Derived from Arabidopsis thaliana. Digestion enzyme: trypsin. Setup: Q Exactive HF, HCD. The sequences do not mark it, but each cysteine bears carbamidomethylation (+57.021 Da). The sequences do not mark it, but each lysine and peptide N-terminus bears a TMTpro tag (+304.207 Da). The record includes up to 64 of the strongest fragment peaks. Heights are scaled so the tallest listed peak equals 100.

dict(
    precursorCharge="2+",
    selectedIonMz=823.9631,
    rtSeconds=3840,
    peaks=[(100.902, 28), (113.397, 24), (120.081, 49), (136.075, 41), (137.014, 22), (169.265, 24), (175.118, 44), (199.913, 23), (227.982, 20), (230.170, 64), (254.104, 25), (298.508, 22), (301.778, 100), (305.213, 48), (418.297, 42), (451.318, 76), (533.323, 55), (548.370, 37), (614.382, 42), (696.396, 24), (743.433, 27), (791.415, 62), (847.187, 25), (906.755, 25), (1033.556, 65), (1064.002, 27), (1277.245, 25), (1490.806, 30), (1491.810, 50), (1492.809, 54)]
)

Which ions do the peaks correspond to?
y1 +K 451.318
y2 +Y 614.382
y3 +E 743.433
b1 +I 418.297
b2 +D 533.323
b4 +EE 791.415
imm Y 136.075
intact tag 305.213

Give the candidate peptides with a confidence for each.
IDEELEYK
Estimated probability: 0.99
Alternative assignments: none in contention

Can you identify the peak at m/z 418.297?
The peak at m/z 418.297 is the ion b1, which here means the first residue (I), charge 1+.

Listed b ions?
b1, b2 and b4.